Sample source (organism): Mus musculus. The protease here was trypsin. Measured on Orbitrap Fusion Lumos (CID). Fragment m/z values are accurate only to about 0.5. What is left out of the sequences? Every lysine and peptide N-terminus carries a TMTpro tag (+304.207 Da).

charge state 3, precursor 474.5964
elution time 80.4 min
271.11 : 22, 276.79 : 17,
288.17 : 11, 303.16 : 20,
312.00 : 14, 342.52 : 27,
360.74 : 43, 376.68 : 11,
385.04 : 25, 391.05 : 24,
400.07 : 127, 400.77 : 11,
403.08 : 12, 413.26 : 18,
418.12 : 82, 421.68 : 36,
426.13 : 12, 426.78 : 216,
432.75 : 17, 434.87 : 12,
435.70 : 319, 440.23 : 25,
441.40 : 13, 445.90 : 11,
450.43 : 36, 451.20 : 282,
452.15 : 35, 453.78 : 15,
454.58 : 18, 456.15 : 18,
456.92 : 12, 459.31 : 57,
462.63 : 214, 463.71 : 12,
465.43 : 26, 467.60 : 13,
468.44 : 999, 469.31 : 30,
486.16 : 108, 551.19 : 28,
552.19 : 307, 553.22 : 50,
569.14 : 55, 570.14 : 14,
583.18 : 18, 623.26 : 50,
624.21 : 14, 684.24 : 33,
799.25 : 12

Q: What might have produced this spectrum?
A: TYDDATK 95%

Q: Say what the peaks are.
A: y1+ at 451.20, y2+ at 552.19, y3+ at 623.26, b2+ at 569.14, b3+ at 684.24, b4++ at 400.07, b5++ at 435.70, b6++ at 486.16, y4-H2O++ at 360.74, y5-H2O++ at 418.12, b2-H2O+ at 551.19, b4-H2O++ at 391.05, b5-H2O++ at 426.78, p-H2O+++ at 468.44, y1+ isotope at 452.15, y2+ isotope at 553.22, b2+ isotope at 570.14, y3+ isotope at 624.21

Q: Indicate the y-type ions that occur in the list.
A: y1, y2 and y3.

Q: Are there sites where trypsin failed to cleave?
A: Missed cleavages: none.

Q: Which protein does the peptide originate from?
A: Immunoglobulin G-binding protein G (spg, P06654, Streptococcus sp.), residues 270 to 276.

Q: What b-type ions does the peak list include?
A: b2, b3, b4, b5 and b6.